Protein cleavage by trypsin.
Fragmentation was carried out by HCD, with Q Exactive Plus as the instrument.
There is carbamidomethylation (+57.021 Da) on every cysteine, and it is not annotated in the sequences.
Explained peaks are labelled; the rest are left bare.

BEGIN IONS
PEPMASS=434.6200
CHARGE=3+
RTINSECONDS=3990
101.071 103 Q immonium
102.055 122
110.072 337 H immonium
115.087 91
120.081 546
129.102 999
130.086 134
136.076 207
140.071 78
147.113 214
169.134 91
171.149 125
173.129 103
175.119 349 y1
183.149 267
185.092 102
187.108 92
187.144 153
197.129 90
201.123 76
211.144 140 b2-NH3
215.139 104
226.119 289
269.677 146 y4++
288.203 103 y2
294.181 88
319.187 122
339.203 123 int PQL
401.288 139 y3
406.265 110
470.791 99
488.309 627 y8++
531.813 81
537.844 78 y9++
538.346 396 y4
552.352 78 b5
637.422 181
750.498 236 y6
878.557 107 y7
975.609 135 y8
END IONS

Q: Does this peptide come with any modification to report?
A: Negative.

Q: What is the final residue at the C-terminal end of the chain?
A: Arginine, symbol R.

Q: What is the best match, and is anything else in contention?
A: KVVPQLVHILR, probability 0.99

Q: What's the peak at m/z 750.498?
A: The peak at m/z 750.498 is assigned to y6, which represents the last 6 residues (LVHILR), charge 1+.

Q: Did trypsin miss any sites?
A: Missed cleavages: 1; C-terminal to K1.

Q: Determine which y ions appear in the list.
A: y1, y2, y3, y4, y6, y7, y8 and y9.